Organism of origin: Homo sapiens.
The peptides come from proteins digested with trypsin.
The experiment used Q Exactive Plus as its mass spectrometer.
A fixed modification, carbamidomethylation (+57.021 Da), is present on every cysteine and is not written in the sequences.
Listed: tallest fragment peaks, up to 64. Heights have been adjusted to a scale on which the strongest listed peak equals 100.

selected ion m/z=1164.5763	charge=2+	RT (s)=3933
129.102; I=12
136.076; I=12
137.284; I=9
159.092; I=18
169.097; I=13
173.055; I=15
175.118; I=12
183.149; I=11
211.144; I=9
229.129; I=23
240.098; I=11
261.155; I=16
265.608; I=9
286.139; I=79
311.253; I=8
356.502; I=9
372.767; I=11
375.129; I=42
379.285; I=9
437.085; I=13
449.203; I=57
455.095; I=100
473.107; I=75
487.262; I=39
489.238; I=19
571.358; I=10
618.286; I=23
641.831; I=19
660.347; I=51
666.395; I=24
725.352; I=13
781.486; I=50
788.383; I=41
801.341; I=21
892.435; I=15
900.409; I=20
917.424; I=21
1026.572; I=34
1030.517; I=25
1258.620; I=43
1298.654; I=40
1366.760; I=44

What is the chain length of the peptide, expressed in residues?
Length: 20 residues.

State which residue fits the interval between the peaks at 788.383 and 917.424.
That is a gap of 129.041, so it matches glutamate (E) (residue mass 129.043).

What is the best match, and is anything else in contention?
[Carbamyl]-ELYLSHNGIEVIEGLENNNK
Chance of being right: 0.90
Close rivals: none

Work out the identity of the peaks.
129.102: y1-H2O
136.076: imm Y
173.055: b1
261.155: y2
286.139: b2
449.203: b3
489.238: y4
618.286: y5
788.383: y7
900.409: b7
917.424: y8
1030.517: y9
1258.620: y11
1298.654: b11